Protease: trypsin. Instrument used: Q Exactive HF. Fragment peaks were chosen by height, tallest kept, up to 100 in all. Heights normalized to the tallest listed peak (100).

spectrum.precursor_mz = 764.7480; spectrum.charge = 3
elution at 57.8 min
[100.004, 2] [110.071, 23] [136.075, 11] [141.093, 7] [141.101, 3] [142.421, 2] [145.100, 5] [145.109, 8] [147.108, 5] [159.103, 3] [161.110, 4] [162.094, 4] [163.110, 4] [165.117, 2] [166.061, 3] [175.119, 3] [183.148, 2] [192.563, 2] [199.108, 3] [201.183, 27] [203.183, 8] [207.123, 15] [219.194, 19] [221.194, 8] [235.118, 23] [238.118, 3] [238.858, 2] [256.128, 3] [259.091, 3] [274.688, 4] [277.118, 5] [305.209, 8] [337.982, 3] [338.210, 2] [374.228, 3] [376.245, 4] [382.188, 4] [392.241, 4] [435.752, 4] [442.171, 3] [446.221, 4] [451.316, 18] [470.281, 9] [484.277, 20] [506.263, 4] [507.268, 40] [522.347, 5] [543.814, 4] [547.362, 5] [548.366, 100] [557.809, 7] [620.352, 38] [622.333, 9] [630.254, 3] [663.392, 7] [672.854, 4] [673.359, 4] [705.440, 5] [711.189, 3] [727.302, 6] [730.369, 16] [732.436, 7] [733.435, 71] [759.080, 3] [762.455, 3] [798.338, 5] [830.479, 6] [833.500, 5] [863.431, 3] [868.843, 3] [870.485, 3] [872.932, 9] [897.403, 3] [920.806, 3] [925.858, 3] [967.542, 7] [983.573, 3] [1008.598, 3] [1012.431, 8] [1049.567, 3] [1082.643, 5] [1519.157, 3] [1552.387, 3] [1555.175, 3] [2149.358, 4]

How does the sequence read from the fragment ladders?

Charge 3+ and m/z 764.7480 put the neutral mass of the precursor at 2291.222 Da.

y series, C-terminal end first, starting from the mass of water plus a proton (19.018):
y1 451.316: +432.298 = K(+304.21)
y2 548.366: +97.050 = P
y3 663.392: +115.026 = D
y4 762.455: +99.063 = V
y5 833.500: +71.045 = A
y7 1049.567: +216.067 = possibly D + T, or E + S (order not shown)
Remaining mass between the last y ion and MH+: 1242.66 = a gap, not read here

Take a proton (1.007) as the start and read the b series from the N-terminus:
b1 392.241: +391.234 = S with the terminal +304.21
b2 507.268: +115.027 = D
b3 620.352: +113.084 = L/I
b4 733.435: +113.083 = L/I
b5 830.479: +97.044 = P
b6 967.542: +137.063 = H

Joining the ladders at b 967.542 and y 1049.567: 276.13 = possibly E + F, or L/I + Y (order not shown)

Combined: (+304.21)-SDLLPH[gap 276.13][gap 216.067]AVDPK(+304.21). These steps give only the mass of each gap. Read L as L or I.

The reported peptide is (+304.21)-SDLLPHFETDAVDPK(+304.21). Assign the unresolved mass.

The gap of 276.13 is FE, calculated 276.111.
The gap of 216.067 is TD, calculated 216.075.
Calculated mass 2291.226 Da; observed 2291.222 Da.

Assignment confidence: 0.99
Matched peaks: 451.32: y1 | 548.37: y2 | 274.69: y2 2+ | 663.39: y3 | 762.46: y4 | 833.50: y5 | 1049.57: y7 | 392.24: b1 | 507.27: b2 | 620.35: b3 | 733.44: b4 | 830.48: b5 | 967.54: b6 | 484.28: b6 2+ | 557.81: b7 2+ | 622.33: b8 2+ | 672.85: b9 2+ | 730.37: b10 2+ | 872.93: b13 2+ | 705.44: a4 | 759.08: p-NH3 3+ | 207.12: internal PH-CO | 235.12: internal PH | 277.12: internal FE | 727.30: internal PHFETD | 110.07: H immonium | 305.21: tag ion | 673.36: b9 2+ 13C